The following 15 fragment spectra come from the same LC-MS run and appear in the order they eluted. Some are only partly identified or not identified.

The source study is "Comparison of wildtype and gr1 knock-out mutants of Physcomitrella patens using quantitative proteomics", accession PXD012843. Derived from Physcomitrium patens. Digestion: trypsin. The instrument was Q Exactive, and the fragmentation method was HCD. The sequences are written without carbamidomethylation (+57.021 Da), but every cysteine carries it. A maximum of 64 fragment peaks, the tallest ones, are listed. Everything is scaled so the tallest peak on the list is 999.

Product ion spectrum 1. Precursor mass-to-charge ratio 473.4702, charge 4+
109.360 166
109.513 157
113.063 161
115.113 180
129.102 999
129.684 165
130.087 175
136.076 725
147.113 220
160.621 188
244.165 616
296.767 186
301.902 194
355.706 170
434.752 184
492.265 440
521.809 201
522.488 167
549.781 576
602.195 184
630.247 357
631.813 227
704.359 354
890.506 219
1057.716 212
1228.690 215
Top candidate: RNEDDYDDERPNKPK
Match confidence: 0.90
Alternative assignments: nothing close
Explained peaks: y(1)-H2O (129.102) | Y immonium (136.076) | y(2) (244.165) | y(9)++ (549.781) | y(8)++ (492.265) | b(5) (630.247) | y(1) (147.113) | y(7)++ (434.752) | y(1)-NH3 (130.087)

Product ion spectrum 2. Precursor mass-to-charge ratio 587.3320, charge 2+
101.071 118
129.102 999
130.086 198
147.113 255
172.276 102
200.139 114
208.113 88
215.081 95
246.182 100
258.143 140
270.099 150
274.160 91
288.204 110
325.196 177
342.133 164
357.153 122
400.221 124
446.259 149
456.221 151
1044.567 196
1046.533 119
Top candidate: KAAEEVVAEVK at M+1
Match confidence: 0.99
Alternative assignments: nothing close
Explained peaks: y(1)-H2O (129.102) | y(1) (147.113) | y(1)-NH3 (130.086) | y(10) (1044.567) | y(4) (446.259) | b(4) (400.221) | b(2) (200.139) | y(2) (246.182)

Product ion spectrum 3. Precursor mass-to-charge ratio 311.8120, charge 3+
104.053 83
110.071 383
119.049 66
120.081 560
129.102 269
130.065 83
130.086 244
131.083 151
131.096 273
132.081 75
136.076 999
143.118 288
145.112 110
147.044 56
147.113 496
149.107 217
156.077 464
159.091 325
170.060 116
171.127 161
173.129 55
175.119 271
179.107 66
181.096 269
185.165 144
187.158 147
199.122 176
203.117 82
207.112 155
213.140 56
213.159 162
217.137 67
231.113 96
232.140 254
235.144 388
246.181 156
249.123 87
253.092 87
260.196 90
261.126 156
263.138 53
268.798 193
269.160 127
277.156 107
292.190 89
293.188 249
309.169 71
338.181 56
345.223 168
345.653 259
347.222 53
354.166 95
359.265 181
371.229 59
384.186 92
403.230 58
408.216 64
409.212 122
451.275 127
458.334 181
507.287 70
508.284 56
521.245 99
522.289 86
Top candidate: EPWHDIH
Match confidence: 0.85
Alternative assignments: nothing close
Explained peaks: y(1) (156.077) | H immonium (110.071) | W immonium (159.091) | y(6)+++ (268.798) | y(4)++ (261.126) | y(2) (269.160) | y(4) (521.245) | y(5)++ (354.166) | y(3) (384.186)

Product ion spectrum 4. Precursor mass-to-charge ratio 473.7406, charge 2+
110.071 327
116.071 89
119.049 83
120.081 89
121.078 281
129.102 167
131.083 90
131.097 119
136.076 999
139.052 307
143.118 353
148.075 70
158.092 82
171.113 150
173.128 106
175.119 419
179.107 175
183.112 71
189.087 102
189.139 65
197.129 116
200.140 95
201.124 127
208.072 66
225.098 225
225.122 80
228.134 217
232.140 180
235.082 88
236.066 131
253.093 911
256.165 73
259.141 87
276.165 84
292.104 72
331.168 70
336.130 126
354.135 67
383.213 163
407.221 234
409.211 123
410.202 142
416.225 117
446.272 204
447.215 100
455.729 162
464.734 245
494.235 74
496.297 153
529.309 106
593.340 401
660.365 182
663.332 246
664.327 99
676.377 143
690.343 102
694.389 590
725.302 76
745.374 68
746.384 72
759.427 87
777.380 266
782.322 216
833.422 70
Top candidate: DHTFGITR
Match confidence: 0.99
Alternative assignments: nothing close
Explained peaks: b(2) (253.093) | y(6) (694.389) | y(1) (175.119) | y(5) (593.340) | H immonium (110.071) | precursor-H2O++ (464.734) | y(7)-H2O++ (407.221) | a(2) (225.098) | y(4) (446.272) | y(6)-H2O (676.377) | b(3)-H2O (336.130) | y(7)++ (416.225) | F immonium (120.081) | b(2)-H2O (235.082) | y(2)-NH3 (259.141) | y(2) (276.165) | y(1)-NH3 (158.092) | b(3) (354.135)

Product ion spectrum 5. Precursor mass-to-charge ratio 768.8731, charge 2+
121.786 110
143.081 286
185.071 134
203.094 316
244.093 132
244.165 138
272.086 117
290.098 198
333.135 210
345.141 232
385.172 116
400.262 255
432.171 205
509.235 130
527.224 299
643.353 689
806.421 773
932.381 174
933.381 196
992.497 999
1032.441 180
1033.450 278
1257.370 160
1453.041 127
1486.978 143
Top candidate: AASDSIWYGADRPK
Match confidence: 0.99
Alternative assignments: nothing close
Explained peaks: y(8) (992.497) | y(7) (806.421) | y(6) (643.353) | b(2) (143.081) | y(3) (400.262) | b(4) (345.141) | b(5) (432.171) | SDS internal (290.098) | y(2) (244.165) | GAD internal (244.093) | SDS-H2O internal (272.086)

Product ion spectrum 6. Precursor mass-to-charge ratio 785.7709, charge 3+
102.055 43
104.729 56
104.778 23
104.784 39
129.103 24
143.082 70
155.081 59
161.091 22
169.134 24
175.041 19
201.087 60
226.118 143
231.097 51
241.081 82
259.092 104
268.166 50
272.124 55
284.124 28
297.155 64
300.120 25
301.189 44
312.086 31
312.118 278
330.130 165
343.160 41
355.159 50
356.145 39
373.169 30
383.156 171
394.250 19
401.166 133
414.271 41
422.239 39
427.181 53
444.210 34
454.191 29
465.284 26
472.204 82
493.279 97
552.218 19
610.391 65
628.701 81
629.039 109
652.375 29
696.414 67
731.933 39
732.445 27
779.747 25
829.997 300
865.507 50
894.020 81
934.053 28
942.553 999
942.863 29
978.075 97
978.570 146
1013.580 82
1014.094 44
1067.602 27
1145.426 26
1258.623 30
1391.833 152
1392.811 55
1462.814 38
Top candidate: EEAAAPGAPVAPVKEEAKPVIGPK
Match confidence: 0.99
Alternative assignments: nothing close
Explained peaks: y(19)++ (942.553) | y(16)++ (829.997) | b(3)-H2O (312.118) | b(4)-H2O (383.156) | b(3) (330.130) | y(13) (1391.833) | y(20)++ 13C (978.570) | APG internal (226.118) | b(4) (401.166) | b(2) (259.092) | PGAPVA internal (493.279) | y(20)++ (978.075) | y(21)++ (1013.580) | b(5) (472.204) | b(2)-H2O (241.081) | y(18)++ (894.020) | AA internal (143.082) | y(13)++ (696.414) | y(6) (610.391) | AAPG internal (297.155) | EA internal (201.087) | PG internal (155.081) | EAA internal (272.124) | a(2) (231.097) | y(17)++ (865.507) | APV internal (268.166) | y(3) (301.189) | a(1) (102.055) | EAAA internal (343.160) | y(4) (414.271) | y(14)++ (731.933) | PGAPV internal (422.239) | a(5) (444.210) | a(4) (373.169) | b(5)-H2O (454.191) | y(19)-NH3++ (934.053) | y(10) (1067.602) | y(1)-H2O (129.103)

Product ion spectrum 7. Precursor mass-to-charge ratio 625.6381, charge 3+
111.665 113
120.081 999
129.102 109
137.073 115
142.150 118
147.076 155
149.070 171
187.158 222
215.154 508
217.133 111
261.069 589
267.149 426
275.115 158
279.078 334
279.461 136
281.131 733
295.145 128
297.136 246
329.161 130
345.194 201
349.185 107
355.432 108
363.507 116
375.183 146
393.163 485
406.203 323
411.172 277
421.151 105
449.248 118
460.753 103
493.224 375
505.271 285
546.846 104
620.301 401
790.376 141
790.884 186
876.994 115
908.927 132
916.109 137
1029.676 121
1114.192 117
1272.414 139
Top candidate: FFSNTSKDEVVDVGSSR at M+1
Match confidence: 0.90
Alternative assignments: nothing close
Explained peaks: F immonium (120.081) | a(2) (267.149) | y(6) (620.301) | y(4) (406.203) | y(5) (505.271) | y(15)++ 13C (790.884) | y(15)++ (790.376) | b(2) (295.145) | y(3) (349.185)

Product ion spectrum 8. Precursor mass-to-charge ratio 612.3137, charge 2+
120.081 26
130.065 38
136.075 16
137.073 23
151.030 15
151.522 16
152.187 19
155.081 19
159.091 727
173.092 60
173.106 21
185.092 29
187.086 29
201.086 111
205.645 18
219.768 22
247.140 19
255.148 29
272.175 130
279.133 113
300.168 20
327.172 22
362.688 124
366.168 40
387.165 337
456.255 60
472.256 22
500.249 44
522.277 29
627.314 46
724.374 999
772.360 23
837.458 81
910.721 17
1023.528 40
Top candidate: not identified

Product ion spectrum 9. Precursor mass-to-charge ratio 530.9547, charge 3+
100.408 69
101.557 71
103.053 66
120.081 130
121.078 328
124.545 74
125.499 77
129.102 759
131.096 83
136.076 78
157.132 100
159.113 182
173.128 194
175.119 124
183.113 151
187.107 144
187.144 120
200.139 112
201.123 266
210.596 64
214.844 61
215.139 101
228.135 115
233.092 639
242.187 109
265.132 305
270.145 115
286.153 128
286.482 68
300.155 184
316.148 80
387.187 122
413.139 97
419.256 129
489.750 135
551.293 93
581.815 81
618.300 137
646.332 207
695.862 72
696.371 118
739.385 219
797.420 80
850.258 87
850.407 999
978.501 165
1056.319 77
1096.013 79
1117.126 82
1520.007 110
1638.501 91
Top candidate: ISVEALKPSDTFQR
Match confidence: 0.99
Alternative assignments: nothing close
Explained peaks: y(7) (850.407) | b(2) (201.123) | y(13)++ (739.385) | y(11)++ (646.332) | a(2) (173.128) | VEA internal (300.155) | y(8) (978.501) | b(2)-H2O (183.113) | y(8)++ (489.750) | F immonium (120.081) | y(2)-NH3 (286.153) | y(1) (175.119) | SVEA internal (387.187) | y(4) (551.293) | y(10)++ (581.815) | SVE internal (316.148) | y(12)++ (695.862)

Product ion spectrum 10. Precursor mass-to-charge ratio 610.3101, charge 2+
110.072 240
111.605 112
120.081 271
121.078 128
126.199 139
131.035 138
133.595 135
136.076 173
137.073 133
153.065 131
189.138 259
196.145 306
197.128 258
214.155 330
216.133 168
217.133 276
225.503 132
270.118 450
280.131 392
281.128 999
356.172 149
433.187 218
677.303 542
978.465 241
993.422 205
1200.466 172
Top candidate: QLSTLPFYHN
Match confidence: 0.85
Alternative assignments: nothing close
Explained peaks: y(5) (677.303) | y(2) (270.118) | a(2) (214.155) | F immonium (120.081) | y(8) (978.465) | H immonium (110.072) | y(3) (433.187) | Y immonium (136.076)

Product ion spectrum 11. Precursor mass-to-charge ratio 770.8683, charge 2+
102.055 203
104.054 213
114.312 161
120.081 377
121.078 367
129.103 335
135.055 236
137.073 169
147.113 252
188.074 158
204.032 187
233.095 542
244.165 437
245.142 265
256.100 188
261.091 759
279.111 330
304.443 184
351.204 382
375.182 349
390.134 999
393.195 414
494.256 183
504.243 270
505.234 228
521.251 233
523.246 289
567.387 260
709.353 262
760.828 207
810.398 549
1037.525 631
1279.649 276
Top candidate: MEEINLTTAADGFK at M+1
Match confidence: 0.90
Alternative assignments: nothing close
Explained peaks: b(3) (390.134) | b(2) (261.091) | y(10) (1037.525) | y(8) (810.398) | a(2) (233.095) | y(3) (351.204) | F immonium (120.081) | y(1)-H2O (129.103) | y(12) (1279.649) | y(7) (709.353) | y(1) (147.113) | M immonium (104.054) | E immonium (102.055)

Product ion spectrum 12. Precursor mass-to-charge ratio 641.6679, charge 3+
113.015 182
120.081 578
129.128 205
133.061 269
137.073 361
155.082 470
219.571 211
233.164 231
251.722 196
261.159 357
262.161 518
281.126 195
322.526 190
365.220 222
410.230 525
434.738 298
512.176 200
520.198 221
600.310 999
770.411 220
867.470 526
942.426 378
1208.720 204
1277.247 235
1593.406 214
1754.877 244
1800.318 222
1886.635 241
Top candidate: AGTHELFADLPGLPDNVR at M+1
Match confidence: 0.60
Alternative assignments: nothing close
Explained peaks: y(5) (600.310) | F immonium (120.081) | y(8) (867.470) | b(9) (942.426) | PGLP internal (365.220) | y(7) (770.411)

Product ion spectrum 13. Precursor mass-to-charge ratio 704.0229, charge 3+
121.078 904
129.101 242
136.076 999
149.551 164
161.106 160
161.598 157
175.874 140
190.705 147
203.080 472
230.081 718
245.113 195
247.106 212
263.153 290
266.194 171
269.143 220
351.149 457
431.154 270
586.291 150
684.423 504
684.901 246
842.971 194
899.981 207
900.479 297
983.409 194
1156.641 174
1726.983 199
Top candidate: YM[Oxidation]DWELVNETKPIWLR at M+1
Match confidence: 0.90
Alternative assignments: nothing close
Explained peaks: Y immonium (136.076) | y(5) (684.423) | y(14)++ 13C (900.479) | DWE internal (431.154) | y(11)++ (684.901) | b(2)-CH4SO (247.106) | y(14)++ (899.981) | y(9) (1156.641)

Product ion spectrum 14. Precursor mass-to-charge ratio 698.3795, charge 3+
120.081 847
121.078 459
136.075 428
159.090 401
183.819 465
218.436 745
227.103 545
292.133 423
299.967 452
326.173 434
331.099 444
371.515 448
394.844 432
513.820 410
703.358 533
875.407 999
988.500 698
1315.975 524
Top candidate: IEQVPEVPLVLGDGAEGIEK at M+1
Match confidence: 0.60
Alternative assignments: nothing close
Explained peaks: y(9) (875.407) | y(10) (988.500) | y(7) (703.358) | VPE internal (326.173)

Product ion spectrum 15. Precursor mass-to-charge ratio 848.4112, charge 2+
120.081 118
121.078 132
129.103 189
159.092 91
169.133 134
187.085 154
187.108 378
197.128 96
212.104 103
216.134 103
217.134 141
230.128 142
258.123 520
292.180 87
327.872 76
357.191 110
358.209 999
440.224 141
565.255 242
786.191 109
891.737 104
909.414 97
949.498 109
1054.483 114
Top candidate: AWVEEMLDYTVPGGK at M+1
Match confidence: 0.85
Alternative assignments: nothing close
Explained peaks: y(4) (358.209) | b(2) (258.123) | y(2)-NH3 (187.108) | y(1)-H2O (129.103) | a(2) (230.128) | VP-CO internal (169.133) | b(3) (357.191) | y(9) (949.498) | PGG internal (212.104) | VP internal (197.128) | W immonium (159.092)